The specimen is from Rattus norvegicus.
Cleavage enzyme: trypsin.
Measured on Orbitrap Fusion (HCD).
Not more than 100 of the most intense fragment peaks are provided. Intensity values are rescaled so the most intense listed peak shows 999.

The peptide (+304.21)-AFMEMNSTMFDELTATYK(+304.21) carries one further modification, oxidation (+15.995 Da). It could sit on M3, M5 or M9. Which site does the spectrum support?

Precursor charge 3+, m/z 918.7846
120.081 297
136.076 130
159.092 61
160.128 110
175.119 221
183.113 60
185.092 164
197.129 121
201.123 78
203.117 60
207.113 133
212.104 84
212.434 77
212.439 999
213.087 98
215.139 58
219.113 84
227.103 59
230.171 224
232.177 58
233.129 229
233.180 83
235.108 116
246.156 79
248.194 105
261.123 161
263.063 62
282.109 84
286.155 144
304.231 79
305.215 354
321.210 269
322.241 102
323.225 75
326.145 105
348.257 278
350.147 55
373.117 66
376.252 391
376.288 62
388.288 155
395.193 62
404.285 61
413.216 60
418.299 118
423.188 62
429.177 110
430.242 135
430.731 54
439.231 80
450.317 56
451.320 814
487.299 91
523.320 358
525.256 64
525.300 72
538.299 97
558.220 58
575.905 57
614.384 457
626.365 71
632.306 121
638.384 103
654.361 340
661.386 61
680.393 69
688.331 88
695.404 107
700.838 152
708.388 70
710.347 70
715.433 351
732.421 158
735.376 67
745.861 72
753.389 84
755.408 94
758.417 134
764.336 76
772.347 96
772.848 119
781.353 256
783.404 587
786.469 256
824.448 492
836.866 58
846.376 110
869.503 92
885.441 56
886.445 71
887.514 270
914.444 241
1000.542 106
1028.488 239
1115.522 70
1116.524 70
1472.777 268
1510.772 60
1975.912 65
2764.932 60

The modification lies on M9, hence (+304.21)-AFMEMNSTM(+15.99)FDELTATYK(+304.21). Compatible with b5 at 914.444, b6 at 1028.488 and b7 at 1115.522: M9. Not compatible: M5. On the basis of b3 at 654.361, b4 at 783.404 and b5 at 914.444, the site that fits is M9, not M3.

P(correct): 99%
Fragment ions: imm. F = 120.081, imm. Y = 136.076, intact tag = 305.215, a1 = 348.257, b1 = 376.252, y1 = 451.320, b2 = 523.320, y2 = 614.384, a3 = 626.365, b3 = 654.361, y3 = 715.433, a4 = 755.408, b4 = 783.404, y4 = 786.469, y5-H2O = 869.503, a5 = 886.445, y5 = 887.514, b5 = 914.444, b6 = 1028.488, b7 = 1115.522, y16²⁺ = 1116.524, b15-CH4SO = 1975.912